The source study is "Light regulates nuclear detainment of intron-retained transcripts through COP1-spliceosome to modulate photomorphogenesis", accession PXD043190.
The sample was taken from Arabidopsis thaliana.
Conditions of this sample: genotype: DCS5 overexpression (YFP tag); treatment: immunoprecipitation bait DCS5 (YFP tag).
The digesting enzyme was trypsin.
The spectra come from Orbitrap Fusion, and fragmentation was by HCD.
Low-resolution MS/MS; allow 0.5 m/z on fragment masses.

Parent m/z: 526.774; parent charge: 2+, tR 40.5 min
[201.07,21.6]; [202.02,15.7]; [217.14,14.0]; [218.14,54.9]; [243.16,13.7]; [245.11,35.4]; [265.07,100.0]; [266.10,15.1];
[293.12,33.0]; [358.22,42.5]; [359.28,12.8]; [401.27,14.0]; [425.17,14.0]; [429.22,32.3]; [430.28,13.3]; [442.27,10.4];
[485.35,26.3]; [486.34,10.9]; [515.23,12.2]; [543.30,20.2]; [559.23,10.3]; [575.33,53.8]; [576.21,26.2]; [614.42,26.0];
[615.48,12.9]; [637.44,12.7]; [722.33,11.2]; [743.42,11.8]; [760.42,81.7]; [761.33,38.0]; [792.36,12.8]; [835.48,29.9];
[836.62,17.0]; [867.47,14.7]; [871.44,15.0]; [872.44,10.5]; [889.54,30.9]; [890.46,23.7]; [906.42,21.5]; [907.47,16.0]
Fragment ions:
- y2 +AQ, 218.14
- y5 +PFL, 575.33
- y7 +GK, 760.42
- y8 +E, 889.54
- b2 +YE, 293.12
- b6, 722.33
- b7 +L, 835.48
- b8 +A, 906.42
- y2-NH3, 201.07
- y7-NH3, 743.42
- y8-H2O, 871.44
- a2, 265.07
- y5 isotope, 576.21
- y7 isotope, 761.33
- b7 isotope, 836.62
- b8 isotope, 907.47
Match: YEGKPFLAQ (0.99)
Modified residues: none; Calculated mass: 1051.5338 Da; Share of listed intensity explained: 57%; Bonds covered: 6 of 8; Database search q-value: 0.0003; Precursor neutral mass: 1051.533 Da; Cleavage: one end was not made by the enzyme; Stretches of unproven order: G3-K4, P5-F6